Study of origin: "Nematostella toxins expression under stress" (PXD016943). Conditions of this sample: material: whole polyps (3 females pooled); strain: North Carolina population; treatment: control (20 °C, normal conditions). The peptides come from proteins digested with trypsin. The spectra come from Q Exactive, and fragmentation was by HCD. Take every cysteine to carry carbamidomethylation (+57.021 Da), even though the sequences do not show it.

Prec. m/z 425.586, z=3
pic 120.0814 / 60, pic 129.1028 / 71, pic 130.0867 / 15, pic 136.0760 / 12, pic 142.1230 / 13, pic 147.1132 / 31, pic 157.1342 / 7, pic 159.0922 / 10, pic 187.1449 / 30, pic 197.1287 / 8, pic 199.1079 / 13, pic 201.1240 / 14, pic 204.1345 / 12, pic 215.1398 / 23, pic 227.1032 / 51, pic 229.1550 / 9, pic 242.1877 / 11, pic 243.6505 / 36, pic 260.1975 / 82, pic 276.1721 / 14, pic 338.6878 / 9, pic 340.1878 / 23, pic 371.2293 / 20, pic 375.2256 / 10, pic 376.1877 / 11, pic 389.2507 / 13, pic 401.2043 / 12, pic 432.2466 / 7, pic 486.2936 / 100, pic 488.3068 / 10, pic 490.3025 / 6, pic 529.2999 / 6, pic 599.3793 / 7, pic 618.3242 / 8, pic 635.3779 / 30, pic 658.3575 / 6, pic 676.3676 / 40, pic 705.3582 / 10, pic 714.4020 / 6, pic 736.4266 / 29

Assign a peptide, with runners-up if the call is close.
FKLTADLPELK, probability 99%

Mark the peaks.
486.2936 (y(4)) | 260.1975 (y(2)) | 129.1028 (y(1)-18) | 120.0814 (immonium F) | 227.1032 (int(PE)) | 676.3676 (b(6)) | 243.6505 (y(4)^2+) | 147.1132 (y(1)) | 187.1449 (int(LT-28)) | 215.1398 (int(LT)) | 340.1878 (int(LPE)) | 371.2293 (y(3)-18) | 130.0867 (y(1)-17) | 276.1721 (b(2)) | 199.1079 (int(PE-28)) | 401.2043 (int(LTAD)) | 242.1877 (y(2)-18) | 338.6878 (b(6)^2+) | 197.1287 (int(LT-18)) | 599.3793 (y(5)) | 714.4020 (y(6)) | 658.3575 (b(6)-18) | 490.3025 (b(4))